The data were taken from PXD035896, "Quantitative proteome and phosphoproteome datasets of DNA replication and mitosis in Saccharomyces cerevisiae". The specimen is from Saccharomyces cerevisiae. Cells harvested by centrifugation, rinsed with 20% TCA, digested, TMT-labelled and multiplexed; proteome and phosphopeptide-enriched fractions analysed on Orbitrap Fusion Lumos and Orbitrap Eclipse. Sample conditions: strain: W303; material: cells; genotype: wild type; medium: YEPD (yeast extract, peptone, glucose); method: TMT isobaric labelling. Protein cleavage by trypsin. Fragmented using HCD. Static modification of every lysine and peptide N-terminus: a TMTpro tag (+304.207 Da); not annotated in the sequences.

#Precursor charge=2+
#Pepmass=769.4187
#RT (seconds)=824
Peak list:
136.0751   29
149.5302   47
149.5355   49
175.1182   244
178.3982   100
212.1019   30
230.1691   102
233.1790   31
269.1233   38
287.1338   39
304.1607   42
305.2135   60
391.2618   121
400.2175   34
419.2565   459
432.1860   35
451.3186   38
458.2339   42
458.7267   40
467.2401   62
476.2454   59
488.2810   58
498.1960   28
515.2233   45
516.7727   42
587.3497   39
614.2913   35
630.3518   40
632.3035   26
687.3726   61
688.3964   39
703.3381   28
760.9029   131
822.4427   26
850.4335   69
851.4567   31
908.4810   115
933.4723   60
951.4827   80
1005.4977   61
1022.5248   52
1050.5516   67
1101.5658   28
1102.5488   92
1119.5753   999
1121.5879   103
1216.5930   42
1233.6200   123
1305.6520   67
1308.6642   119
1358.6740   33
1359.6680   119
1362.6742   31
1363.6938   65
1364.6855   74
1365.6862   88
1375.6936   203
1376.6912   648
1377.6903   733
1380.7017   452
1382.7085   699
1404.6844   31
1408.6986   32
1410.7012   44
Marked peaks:
- immonium Y, 136.0751
- y1, 175.1182
- internal-PN, 212.1019
- internal-PNG, 269.1233
- y2-NH3, 287.1338
- y2, 304.1607
- tag ion, 305.2135
- a1, 391.2618
- y3-NH3, 400.2175
- b1, 419.2565
- internal-PNGY, 432.1860
- y4, 488.2810
- y5, 587.3497
- b3, 630.3518
- internal-PNGYTV, 632.3035
- b4, 687.3726
- y6, 688.3964
- precursor-NH3++, 760.9029
- a5, 822.4427
- b5, 850.4335
- y7, 851.4567
- y8, 908.4810
- b6-H2O, 933.4723
- b6, 951.4827
- y9-NH3, 1005.4977
- y9, 1022.5248
- b7, 1050.5516
- y10-H2O, 1101.5658
- y10-NH3, 1102.5488
- y10, 1119.5753
- b8, 1121.5879
Suggested sequence: NPNGYTVALER - 0.99
Modified residues: only the fixed ones | Precursor mass error: +0.5 ppm | Backbone bonds with an ion: 10 of 10 | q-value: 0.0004 | Taxon: Saccharomyces cerevisiae | Measured neutral mass: 1536.823 Da